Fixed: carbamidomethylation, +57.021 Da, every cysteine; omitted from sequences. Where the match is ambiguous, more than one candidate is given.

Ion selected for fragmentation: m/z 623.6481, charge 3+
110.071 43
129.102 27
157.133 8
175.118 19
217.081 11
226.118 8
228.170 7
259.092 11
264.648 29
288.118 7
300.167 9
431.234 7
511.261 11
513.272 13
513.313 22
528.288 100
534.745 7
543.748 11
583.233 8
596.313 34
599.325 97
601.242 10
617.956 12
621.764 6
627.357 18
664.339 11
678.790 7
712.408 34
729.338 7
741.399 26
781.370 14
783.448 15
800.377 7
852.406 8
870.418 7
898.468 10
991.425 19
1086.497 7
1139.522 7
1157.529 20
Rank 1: EEVKPSEATDAIAPQQR, probability 0.99
Calculated monoisotopic mass: 1867.9276 Da
Error: -2.7 ppm
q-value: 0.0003
Residues the ladder does not order: V3-A8
What each peak is: 528.288 y4 | 599.325 y5 | 712.408 y6 | 264.648 y4++ | 1157.529 b11 | 175.118 y1 | 783.448 y7 | 781.370 b7-H2O | 543.748 b10++ | 217.081 internal-SE | 511.261 y4-NH3 | 259.092 b2 | 898.468 y8 | 601.242 internal-PSEATD | 300.167 y5++ | 852.406 b8-H2O | 226.118 internal-PQ | 1086.497 b10 | 870.418 b8 | 288.118 internal-SEA | 228.170 internal-VK | 1139.522 b11-H2O | 534.745 b10-H2O++ | 431.234 y3

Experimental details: Recorded for this sample: organism: Brassica napus; material: rapeseed protein isolate; extract: alkaline extraction, acid precipitation, soluble at pH 7.2, ultrafiltration 3 kDa. Digest: trypsin. MS/MS on Orbitrap Exploris 480, fragmentation by HCD.